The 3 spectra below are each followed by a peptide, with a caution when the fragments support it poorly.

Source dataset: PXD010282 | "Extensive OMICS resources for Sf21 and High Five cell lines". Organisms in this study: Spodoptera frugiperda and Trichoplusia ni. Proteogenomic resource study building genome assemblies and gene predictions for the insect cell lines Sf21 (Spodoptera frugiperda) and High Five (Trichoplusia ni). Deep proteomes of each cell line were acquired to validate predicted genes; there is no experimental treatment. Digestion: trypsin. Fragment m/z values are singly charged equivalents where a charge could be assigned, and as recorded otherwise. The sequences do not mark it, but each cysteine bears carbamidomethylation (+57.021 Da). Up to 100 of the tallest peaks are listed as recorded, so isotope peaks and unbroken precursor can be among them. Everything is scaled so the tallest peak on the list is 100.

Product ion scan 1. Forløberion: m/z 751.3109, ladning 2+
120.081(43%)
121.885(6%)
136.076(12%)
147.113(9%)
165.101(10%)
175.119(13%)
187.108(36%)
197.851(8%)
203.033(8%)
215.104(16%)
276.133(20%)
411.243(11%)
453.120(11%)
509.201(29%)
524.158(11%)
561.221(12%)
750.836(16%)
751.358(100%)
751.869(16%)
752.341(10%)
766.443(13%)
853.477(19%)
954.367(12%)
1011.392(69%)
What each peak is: y9 (1011.392); immonium F (120.081); a2 (187.108); y4 (509.201); FQ internal (276.133); b2 (215.104); y10-H2O 2+ (561.221); y8 (954.367); y1 (147.113)
Top candidate: DVFQGGECVCSDK with an M+1 precursor, probability 90%
Calculated monoisotopic mass: 1499.6021 Da
Intensity explained: 48%
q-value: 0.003
Protein match: GTP-binding protein 2-like (LOC113508880, A0A7E5X548)

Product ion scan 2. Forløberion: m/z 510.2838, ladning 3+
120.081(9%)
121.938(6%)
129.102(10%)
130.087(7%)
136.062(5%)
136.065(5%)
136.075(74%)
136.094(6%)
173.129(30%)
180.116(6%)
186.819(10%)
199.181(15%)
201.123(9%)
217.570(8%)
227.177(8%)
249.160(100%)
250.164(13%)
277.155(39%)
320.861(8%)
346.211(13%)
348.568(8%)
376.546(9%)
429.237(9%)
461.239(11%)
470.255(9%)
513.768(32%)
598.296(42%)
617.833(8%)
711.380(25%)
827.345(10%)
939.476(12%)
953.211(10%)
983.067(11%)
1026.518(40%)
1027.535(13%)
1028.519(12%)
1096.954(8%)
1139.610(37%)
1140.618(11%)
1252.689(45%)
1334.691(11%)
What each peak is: a2 (249.160); immonium Y (136.075); y12 (1252.689); y6 (598.296); y10 (1026.518); b2 (277.155); y11 (1139.610); y10 2+ (513.768); y7 (711.380); LL-CO internal (199.181); a2 isotope (250.164); y4 (346.211); y9 (939.476); y5 (461.239); y11 isotope (1140.618); y1-H2O (129.102); LLSD internal (429.237); y9 2+ (470.255); y2-NH3 (201.123); y12-H2O 2+ (617.833); LL internal (227.177); y1-NH3 (130.087)
Top candidate: LYLLSDILHN(deam)AGAK, probability 99%
Calculated monoisotopic mass: 1527.8297 Da
Precursor mass error: -0.1 ppm
Intensity explained: 75%
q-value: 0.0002

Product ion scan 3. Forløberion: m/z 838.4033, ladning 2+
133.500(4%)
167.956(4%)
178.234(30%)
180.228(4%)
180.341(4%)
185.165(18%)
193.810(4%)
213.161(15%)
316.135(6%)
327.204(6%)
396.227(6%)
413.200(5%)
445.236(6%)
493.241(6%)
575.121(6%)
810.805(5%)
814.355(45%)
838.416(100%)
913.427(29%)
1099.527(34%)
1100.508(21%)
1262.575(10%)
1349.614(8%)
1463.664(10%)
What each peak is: nothing assigned
Top candidate: not identified